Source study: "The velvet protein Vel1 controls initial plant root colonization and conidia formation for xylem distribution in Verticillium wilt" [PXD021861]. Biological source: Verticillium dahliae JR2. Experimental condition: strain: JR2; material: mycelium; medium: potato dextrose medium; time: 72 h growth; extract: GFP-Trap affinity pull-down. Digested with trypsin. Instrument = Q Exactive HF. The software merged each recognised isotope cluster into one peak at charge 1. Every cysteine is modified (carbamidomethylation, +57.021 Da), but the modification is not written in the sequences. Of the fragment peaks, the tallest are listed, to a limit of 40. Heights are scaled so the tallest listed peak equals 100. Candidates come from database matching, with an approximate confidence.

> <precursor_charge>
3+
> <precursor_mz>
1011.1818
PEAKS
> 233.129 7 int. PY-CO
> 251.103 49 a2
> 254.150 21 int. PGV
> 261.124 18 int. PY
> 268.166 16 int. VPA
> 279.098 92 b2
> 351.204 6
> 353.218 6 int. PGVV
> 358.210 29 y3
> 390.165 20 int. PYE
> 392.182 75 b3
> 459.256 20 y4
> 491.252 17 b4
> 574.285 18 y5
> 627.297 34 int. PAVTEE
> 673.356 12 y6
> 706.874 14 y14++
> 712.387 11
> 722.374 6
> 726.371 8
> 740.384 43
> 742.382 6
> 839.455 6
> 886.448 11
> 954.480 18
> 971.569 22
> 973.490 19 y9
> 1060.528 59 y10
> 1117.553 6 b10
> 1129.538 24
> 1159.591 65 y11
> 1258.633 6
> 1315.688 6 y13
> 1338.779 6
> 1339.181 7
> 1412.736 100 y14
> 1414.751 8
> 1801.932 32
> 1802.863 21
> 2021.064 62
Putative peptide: DYIVPAVTEELPYEPGVVSSNVVDTPNK (prob. 0.90)
Modified residues: none | Formula: C136H211N31O47 | Calculated mass: 3030.5074 Da | Error: +5.3 ppm | Share of listed intensity explained: 70% | Cleavages seen: 13 of 27 | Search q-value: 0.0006 | Order not fixed by the main ion series: D1-Y2, P5-E10, L11-E14, G16-V17, S20-V22, P26-K28